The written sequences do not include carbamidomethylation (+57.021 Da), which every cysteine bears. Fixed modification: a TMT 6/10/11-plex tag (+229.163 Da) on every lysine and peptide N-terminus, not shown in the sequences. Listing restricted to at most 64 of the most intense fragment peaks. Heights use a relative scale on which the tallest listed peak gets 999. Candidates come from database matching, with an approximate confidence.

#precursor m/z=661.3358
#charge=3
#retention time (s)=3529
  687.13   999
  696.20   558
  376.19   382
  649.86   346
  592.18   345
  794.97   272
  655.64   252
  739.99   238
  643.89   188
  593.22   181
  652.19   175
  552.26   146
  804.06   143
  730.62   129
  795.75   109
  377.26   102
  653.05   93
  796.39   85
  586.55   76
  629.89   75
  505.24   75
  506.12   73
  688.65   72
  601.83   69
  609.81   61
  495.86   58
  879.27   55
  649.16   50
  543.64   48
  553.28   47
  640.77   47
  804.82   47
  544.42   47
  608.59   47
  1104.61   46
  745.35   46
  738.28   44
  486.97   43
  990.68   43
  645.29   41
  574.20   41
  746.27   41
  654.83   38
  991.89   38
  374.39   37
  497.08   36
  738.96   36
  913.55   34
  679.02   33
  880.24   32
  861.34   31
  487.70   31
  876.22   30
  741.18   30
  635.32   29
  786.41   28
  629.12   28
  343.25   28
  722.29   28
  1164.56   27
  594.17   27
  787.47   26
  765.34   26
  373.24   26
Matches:
- GESNQMNLDTASEK | secure
Modified residues: only the fixed ones; Chemical formula: C75[13C]8H138N20[15N]2O31S; Precursor mass error: +1.4 ppm; Share of listed intensity explained: 54%; Cleavages seen: 6 of 13; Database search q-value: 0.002; Stretches of unproven order: G1-Q5, N7-L8, D9-A11
Assignments: b11-H2O²⁺ 687.13, b11²⁺ 696.20, y1 376.19, y3 592.18, b13-H2O²⁺ 794.97, p-H2O³⁺ 655.64, b8²⁺ 552.26, b13²⁺ 804.06, b12-H2O²⁺ 730.62, y1 M+1 377.26, y2 505.24, y6 879.27, b5 745.35, y4-H2O 645.29, y6 M+1 880.24, y6-H2O 861.34, b6 876.22

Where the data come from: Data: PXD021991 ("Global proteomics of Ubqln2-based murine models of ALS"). Organisms in this study: Homo sapiens and Mus musculus. The peptides come from proteins digested with trypsin. The technique used to fragment the peptides was CID. MS2 resolution: low (0.5 m/z tolerance).